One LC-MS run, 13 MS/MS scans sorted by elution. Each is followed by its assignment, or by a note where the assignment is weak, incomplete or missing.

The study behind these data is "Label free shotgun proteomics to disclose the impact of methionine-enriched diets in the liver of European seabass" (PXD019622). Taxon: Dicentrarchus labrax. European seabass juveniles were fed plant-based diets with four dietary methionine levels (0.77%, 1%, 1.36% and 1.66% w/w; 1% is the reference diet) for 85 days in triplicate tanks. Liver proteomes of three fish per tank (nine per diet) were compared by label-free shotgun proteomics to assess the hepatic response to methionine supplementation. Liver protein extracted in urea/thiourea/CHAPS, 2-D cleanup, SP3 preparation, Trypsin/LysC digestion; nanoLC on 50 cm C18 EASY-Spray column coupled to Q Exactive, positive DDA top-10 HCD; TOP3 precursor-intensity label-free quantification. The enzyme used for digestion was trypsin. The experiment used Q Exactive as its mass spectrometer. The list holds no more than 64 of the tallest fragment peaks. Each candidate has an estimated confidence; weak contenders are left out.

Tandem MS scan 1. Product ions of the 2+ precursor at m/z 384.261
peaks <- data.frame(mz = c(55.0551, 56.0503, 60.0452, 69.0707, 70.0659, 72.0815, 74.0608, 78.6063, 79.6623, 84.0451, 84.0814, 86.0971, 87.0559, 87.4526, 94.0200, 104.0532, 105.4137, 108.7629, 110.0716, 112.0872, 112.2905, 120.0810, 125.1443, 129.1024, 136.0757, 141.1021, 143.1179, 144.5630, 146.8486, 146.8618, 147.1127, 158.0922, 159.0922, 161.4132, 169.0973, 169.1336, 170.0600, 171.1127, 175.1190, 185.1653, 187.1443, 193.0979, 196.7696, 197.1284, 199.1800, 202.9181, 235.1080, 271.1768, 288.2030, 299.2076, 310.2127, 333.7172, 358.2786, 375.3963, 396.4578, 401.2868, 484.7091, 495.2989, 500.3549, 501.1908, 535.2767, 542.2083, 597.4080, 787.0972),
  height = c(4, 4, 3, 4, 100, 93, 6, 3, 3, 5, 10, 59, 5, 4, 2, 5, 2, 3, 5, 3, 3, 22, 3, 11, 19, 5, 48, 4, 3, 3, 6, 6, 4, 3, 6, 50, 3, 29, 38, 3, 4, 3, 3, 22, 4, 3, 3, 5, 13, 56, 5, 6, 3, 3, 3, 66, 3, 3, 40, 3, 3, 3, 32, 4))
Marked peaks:
y1 +R 175.1190
y2 +I 288.2030
y3 +L 401.2868
y4 +V 500.3549
y5 +P 597.4080
y5(2+) 299.2076
b2 +VA 171.1127
y1-17 158.0922
y2-17 271.1768
a2 143.1179
int. AP-28 141.1021
int. AP 169.0973
int. PV-28 169.1336
int. PV 197.1284
int. PVL 310.2127
immonium P 70.0659
immonium V 72.0815
immonium L/I 86.0971
immonium R-17 112.0872
Leading candidate: VAPVLIR [0.75]

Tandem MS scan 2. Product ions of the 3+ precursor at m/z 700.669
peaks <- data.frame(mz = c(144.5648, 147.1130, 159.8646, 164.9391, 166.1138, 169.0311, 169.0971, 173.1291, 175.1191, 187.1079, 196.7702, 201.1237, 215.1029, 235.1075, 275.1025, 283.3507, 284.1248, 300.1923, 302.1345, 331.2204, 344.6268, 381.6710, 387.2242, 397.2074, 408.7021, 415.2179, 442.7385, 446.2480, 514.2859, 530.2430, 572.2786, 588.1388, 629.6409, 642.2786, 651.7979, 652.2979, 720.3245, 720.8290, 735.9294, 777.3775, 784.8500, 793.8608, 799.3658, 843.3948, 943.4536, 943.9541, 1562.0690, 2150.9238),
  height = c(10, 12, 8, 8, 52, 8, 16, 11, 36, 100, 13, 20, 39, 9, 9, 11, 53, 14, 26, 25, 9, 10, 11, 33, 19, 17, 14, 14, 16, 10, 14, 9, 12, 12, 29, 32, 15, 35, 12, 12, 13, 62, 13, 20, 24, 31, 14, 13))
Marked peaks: no assignments
Leading candidate: not identified

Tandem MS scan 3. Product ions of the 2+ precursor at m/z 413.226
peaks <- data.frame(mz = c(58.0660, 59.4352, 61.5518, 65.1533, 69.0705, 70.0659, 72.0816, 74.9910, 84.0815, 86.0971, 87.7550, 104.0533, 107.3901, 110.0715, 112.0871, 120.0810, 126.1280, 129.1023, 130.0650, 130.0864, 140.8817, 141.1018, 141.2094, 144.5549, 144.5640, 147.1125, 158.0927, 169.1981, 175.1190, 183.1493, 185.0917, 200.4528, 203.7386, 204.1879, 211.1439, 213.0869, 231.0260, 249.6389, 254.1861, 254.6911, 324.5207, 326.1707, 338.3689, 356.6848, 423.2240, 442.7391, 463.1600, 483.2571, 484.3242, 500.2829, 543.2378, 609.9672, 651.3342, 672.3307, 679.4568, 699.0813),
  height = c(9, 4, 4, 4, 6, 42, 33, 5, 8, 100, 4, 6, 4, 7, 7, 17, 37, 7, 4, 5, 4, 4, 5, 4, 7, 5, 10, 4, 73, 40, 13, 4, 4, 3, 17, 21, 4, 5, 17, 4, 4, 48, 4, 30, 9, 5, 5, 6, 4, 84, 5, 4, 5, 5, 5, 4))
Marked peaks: no assignments
Leading candidate: unassigned

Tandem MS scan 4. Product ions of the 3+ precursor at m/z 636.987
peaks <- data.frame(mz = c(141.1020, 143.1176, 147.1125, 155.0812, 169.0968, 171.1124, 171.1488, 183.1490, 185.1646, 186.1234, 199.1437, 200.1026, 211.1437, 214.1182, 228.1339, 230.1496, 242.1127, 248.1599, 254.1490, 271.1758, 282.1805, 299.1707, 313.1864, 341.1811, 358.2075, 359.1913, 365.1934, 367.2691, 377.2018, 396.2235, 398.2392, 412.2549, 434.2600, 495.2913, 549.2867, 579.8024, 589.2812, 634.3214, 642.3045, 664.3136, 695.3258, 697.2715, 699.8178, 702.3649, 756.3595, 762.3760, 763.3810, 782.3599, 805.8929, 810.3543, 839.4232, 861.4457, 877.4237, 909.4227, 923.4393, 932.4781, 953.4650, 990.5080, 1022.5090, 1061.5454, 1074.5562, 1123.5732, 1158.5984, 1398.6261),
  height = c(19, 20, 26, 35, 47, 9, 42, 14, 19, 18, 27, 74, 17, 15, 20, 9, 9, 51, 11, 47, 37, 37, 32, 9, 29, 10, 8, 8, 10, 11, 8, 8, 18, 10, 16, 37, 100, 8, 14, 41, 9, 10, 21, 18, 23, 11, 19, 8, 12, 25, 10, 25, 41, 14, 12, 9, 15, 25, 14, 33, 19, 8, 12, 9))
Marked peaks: no assignments
Leading candidate: no confident match

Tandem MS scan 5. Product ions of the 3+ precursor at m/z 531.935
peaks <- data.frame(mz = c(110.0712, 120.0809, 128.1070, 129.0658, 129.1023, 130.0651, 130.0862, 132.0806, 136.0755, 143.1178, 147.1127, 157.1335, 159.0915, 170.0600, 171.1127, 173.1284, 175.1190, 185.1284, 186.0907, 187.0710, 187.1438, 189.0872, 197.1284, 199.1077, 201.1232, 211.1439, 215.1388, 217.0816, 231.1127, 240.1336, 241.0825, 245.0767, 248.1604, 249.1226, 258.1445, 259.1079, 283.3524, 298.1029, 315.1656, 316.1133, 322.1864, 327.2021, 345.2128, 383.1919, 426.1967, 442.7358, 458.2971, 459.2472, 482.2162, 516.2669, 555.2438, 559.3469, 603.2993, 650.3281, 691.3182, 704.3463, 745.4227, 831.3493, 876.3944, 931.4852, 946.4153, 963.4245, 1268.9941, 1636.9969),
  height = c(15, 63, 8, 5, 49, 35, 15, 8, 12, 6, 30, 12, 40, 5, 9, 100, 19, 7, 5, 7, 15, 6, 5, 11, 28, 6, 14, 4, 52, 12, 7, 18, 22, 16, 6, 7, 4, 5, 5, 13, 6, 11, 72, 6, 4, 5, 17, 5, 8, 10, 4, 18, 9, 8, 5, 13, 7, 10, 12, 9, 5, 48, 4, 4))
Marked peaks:
y1 +K 147.1127
y2 +T 248.1604
y3 +P 345.2128
y4 +L 458.2971
y5 +T 559.3469
y6 +W 745.4227
y8 +GE 931.4852
y1-18 129.1023
y1-17 130.0862
y3-18 327.2021
y11-18(2+) 650.3281
b2-18 259.1079
b7-18 831.3493
a2 249.1226
int. EKG 315.1656
immonium F 120.0809
immonium W 159.0915
Leading candidate: EFEEKGEWTLPTK [0.90]
Order not shown by the fragments: E1-K5, G6-E7

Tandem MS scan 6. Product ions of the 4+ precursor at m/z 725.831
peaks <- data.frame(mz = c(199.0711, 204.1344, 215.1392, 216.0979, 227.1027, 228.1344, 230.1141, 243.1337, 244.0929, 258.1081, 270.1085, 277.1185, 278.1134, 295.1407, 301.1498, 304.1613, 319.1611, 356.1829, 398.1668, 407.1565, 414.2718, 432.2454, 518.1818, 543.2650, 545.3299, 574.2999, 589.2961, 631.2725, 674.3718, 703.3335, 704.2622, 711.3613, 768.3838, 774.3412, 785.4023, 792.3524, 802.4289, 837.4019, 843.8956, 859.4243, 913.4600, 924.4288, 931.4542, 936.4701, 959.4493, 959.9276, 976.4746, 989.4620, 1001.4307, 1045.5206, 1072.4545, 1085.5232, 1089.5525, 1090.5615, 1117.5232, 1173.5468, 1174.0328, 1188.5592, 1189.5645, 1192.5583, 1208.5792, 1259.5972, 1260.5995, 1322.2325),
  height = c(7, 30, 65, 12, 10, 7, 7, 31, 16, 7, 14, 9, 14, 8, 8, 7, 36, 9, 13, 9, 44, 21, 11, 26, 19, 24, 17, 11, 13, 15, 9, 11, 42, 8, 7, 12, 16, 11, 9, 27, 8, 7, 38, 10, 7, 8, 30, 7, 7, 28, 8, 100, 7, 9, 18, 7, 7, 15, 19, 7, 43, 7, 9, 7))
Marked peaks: no assignments
Leading candidate: no peptide assigned

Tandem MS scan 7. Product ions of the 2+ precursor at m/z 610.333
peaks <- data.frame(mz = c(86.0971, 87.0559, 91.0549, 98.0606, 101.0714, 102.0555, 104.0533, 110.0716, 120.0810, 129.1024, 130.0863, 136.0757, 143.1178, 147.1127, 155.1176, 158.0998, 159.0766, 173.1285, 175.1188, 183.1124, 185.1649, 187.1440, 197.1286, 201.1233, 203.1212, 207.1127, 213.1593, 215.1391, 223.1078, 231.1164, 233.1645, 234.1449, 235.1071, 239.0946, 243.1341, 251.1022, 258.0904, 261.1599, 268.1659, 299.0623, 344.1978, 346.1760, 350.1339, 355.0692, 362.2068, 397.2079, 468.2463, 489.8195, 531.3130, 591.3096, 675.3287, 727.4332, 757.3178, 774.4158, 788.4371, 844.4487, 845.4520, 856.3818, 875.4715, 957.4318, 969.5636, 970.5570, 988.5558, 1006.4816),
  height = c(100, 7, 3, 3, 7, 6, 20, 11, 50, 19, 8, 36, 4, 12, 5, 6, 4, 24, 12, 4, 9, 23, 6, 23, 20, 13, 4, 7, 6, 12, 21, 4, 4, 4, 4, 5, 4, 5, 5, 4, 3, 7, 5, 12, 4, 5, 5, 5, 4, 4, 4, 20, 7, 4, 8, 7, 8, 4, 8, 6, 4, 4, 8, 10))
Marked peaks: no assignments
Leading candidate: unidentified
Part of the spectrum fits: LFTVNMDYSK/2 at m/z 609.30, with y1 147.1127, y2 234.1449, b2 261.1599, b3 362.2068, y3 397.2079, y6 757.3178, y7 856.3818, y8 957.4318

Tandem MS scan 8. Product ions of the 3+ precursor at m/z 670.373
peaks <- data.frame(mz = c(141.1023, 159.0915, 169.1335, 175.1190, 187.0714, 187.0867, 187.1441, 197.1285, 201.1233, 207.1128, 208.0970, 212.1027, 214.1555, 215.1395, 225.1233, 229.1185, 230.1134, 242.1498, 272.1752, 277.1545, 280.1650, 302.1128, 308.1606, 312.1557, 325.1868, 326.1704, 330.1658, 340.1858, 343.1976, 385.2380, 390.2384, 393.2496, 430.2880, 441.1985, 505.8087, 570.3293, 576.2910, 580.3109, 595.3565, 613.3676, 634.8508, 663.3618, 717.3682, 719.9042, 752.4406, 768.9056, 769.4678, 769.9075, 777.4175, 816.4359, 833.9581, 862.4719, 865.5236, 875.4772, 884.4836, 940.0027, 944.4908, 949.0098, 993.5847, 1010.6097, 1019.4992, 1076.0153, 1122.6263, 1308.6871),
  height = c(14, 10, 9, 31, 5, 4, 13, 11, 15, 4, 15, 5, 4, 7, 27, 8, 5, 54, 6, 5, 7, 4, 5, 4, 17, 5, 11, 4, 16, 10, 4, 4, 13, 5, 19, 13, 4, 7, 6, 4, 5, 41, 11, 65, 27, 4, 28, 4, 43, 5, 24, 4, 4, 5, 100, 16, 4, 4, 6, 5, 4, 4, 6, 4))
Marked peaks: no assignments
Leading candidate: no confident match

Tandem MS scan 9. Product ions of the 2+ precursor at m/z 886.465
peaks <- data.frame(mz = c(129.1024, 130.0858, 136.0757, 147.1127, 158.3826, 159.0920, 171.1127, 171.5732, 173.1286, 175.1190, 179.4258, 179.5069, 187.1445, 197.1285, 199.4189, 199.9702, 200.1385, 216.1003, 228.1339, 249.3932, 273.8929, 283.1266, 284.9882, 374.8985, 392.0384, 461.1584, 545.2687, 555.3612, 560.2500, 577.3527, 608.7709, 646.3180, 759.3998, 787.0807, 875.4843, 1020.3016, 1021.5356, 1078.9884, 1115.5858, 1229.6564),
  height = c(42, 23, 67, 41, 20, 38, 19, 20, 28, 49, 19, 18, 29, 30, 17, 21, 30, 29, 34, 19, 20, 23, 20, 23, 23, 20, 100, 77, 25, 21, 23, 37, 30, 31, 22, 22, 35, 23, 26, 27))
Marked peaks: no assignments
Leading candidate: unassigned

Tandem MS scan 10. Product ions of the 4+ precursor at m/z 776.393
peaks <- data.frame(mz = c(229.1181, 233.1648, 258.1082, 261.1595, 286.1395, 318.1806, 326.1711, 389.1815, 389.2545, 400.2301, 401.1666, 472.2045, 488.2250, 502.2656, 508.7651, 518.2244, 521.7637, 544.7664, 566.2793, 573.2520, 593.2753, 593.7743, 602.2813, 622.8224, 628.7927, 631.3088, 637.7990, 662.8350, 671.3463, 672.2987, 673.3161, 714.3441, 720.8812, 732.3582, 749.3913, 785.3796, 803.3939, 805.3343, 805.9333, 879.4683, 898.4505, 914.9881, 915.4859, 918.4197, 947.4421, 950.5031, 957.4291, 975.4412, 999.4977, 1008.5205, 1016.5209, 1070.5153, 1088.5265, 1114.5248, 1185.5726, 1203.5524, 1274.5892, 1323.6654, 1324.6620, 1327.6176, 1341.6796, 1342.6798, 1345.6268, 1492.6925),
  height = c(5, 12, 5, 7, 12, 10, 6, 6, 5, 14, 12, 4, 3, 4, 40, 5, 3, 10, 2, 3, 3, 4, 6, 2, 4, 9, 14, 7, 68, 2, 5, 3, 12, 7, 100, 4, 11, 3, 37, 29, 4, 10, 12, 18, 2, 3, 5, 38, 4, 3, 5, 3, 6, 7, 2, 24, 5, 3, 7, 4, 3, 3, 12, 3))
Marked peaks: no assignments
Leading candidate: unknown

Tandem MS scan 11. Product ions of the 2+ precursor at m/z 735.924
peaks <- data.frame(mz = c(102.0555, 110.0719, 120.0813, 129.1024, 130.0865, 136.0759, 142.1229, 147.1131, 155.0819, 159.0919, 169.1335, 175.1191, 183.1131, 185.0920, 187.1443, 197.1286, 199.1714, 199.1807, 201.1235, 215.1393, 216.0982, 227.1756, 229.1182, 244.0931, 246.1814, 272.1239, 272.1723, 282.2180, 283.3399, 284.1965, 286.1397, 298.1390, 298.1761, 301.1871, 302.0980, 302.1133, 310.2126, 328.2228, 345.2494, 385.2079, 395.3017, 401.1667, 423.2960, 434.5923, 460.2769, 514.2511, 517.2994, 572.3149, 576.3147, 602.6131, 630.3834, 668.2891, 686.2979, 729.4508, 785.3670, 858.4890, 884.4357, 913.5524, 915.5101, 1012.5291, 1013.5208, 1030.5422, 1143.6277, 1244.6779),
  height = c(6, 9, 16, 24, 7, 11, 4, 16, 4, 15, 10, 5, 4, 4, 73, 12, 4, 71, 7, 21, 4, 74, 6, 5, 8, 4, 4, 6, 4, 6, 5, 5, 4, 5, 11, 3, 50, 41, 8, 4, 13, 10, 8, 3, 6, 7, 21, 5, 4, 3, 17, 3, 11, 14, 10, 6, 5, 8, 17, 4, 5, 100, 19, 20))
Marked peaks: no assignments
Leading candidate: unidentified

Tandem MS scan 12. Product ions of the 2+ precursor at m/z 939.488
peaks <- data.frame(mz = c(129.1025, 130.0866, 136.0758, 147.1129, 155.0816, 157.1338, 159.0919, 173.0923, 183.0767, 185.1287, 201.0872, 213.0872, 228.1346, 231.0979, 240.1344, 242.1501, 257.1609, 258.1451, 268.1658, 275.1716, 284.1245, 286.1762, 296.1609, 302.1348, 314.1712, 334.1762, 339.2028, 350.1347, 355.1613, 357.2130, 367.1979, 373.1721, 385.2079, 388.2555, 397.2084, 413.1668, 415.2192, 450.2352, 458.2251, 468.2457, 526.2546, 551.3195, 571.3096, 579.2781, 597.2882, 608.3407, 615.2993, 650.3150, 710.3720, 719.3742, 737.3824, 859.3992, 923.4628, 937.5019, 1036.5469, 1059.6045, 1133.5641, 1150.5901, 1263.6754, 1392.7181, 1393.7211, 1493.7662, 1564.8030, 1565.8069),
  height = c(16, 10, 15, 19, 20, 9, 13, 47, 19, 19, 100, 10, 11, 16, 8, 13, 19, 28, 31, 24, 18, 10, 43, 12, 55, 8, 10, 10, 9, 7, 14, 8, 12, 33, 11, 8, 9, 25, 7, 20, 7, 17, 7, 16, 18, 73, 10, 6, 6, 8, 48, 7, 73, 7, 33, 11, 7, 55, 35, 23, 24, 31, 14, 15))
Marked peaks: no assignments
Leading candidate: unidentified

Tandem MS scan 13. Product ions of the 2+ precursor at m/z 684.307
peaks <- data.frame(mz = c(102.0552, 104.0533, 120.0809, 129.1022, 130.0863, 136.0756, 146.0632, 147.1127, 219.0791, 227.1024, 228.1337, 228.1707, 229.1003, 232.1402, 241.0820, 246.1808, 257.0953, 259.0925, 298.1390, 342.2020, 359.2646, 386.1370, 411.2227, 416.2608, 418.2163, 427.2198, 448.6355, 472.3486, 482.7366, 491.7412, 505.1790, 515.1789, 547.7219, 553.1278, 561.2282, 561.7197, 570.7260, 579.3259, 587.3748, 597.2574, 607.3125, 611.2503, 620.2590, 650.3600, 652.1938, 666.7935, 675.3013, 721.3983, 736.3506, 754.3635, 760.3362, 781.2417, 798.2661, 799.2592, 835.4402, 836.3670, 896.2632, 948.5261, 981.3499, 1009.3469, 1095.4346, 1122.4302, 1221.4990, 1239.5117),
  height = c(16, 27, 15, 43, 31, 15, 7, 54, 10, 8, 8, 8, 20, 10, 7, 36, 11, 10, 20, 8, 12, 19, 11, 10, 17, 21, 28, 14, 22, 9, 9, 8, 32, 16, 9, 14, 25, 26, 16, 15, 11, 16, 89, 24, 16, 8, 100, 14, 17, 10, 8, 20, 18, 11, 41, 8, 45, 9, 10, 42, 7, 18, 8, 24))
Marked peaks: no assignments
Leading candidate: no peptide assigned